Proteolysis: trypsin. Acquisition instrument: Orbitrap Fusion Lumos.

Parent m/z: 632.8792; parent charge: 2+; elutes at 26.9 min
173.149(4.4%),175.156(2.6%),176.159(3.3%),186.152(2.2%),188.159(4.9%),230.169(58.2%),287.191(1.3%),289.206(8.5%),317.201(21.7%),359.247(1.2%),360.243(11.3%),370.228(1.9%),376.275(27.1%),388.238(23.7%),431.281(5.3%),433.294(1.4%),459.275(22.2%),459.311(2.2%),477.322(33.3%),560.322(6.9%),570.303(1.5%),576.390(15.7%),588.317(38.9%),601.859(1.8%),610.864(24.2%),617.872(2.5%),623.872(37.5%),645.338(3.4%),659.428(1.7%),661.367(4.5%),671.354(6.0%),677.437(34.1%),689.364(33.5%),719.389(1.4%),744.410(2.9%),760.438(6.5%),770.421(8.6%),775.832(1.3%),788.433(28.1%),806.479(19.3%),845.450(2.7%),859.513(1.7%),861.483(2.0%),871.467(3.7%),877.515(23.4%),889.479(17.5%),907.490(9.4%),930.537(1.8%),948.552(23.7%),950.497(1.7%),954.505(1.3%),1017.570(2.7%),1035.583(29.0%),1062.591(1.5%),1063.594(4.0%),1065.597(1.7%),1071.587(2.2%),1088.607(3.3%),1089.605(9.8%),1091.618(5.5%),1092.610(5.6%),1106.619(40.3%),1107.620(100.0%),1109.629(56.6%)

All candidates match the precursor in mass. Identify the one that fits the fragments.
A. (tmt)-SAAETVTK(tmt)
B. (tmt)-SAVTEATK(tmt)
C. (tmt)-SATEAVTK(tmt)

Option A, (tmt)-SAAETVTK(tmt).

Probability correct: 99%
Ions assigned:
230.17  whole tag
289.21  a(1)
317.20  b(1)
359.25  y(1)-NH3
360.24  a(2)
370.23  b(2)-H2O
376.28  y(1)
388.24  b(2)
431.28  a(3)
459.28  b(3)
459.31  y(2)-H2O
477.32  y(2)
560.32  a(4)
570.30  b(4)-H2O
576.39  y(3)
588.32  b(4)
623.87  precursor-H2O²⁺
659.43  y(4)-H2O
661.37  a(5)
671.35  b(5)-H2O
677.44  y(4)
689.36  b(5)
760.44  a(6)
770.42  b(6)-H2O
788.43  b(6)
806.48  y(5)
859.51  y(6)-H2O
861.48  a(7)
871.47  b(7)-H2O
877.52  y(6)
889.48  b(7)
930.54  y(7)-H2O
948.55  y(7)